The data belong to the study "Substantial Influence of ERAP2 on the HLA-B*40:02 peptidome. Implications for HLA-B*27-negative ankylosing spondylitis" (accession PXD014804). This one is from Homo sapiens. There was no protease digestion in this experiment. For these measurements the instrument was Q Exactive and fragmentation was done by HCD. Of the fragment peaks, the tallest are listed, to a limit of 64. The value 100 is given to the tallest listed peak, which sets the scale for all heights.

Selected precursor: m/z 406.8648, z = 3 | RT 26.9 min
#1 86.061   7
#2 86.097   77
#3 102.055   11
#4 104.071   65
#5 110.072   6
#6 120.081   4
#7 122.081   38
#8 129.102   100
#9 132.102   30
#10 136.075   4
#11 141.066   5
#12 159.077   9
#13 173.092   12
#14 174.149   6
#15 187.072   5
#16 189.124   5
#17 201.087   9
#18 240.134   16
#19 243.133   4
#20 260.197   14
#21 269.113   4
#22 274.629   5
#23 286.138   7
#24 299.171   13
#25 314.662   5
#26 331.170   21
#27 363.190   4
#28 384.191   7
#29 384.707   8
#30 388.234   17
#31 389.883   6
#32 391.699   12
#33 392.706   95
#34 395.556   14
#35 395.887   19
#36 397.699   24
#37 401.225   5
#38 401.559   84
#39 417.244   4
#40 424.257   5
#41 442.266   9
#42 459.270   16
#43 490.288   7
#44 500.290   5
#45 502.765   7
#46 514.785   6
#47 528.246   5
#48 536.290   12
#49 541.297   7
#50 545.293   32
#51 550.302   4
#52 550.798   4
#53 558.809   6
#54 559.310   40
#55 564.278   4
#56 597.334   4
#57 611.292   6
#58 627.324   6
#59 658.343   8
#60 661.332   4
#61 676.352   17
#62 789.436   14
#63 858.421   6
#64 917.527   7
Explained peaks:
132.10	y1 +L
417.24	y3 +RE
564.28	y4 +M[Oxidation]
661.33	y5 +P
331.17	y5(2+)
187.07	b2 +GE
243.13	y2-H2O
597.33	y5-CH4SO
299.17	y5-CH4SO(2+)
159.08	a2
86.10	imm. L/I
102.06	imm. E
What it could be:
1. GEKENPM[Oxidation]REL [99%]
Precursor error: +1.3 ppm
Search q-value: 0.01
Source protein: Large ribosomal subunit protein uL5 (RPL11, P62913)
Residues: 6-15
Species: Homo sapiens
Measured neutral mass: 1217.573 Da
Order taken from the database: G1-E2, K3-N5, R8-E9